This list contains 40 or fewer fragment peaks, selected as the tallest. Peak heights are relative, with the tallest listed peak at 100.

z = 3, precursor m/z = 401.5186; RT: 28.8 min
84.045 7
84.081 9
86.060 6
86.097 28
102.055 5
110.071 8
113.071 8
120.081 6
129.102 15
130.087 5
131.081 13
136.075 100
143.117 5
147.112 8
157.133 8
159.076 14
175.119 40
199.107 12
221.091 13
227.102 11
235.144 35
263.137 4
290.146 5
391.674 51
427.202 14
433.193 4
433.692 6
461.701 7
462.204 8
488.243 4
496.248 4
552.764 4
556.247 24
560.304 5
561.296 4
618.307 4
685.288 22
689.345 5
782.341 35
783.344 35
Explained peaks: y1 at 175.119; y2 at 290.146; y3 at 427.202; y4 at 556.247; y5 at 685.288; y6 at 782.341; y6^2+ at 391.674; b2 at 263.137; y7-H2O^2+ at 433.193; y8-H2O^2+ at 461.701; a2 at 235.144; int GT-CO at 131.081; int GT at 159.076; int TP at 199.107; int YG at 221.091; int PE at 227.102; E-H2O immonium at 84.045; E immonium at 102.055; H immonium at 110.071; Y immonium at 136.075; y8-H2O^2+ M+1 at 462.204; y6 M+1 at 783.344
Shortlist:
1. VYGTPEEHDR 0.99
Modifications: none | Chemical formula: C51H75N15O19 | Monoisotopic mass: 1201.5364 Da | Precursor error: -2.0 ppm | Share of listed intensity explained: 78% | Source protein: Transketolase (RAM_03330, A0A9R0NR95) | Residues: 276-285 | Residues the ladder does not order: V1-Y2, G3-T4

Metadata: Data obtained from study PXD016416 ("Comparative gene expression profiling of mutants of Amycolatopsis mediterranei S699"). The origin of the sample is Amycolatopsis mediterranei S699. The sample: material: cells. The digestion used trypsin. Data were collected on Q Exactive.